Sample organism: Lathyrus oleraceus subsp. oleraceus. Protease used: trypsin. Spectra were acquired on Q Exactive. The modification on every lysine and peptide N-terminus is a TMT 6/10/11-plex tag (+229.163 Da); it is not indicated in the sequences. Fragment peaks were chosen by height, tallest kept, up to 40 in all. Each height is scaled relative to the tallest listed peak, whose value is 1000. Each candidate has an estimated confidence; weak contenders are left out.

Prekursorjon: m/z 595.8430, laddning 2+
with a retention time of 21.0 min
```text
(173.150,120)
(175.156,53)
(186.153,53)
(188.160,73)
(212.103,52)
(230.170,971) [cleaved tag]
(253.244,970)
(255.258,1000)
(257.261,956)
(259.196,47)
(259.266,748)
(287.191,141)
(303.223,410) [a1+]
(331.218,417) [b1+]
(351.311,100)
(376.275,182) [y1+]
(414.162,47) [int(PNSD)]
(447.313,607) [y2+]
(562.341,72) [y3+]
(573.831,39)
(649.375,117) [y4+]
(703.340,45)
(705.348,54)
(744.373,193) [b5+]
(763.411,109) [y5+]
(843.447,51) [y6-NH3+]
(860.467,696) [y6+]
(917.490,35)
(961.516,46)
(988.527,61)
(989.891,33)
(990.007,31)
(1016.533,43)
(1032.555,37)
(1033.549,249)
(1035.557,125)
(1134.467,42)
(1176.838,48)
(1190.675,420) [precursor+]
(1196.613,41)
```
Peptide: TPNSDAK
Match probability: 99%
Mods: only the fixed ones | Chemical formula: C45[13C]8H89N11[15N]2O17 | Monoisotopic mass: 1189.6708 Da | Precursor error: +0.5 ppm | Share of listed intensity explained: 45% | Backbone bonds with an ion: 6 of 6 | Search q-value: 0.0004 | Protein: C2H2-type domain-containing protein (KIW84_057156, A0A9D4X544) | Position in protein: 268-274 | Taxon: Pisum sativum | Precursor neutral mass: 1189.671 Da | Order not shown by the fragments: none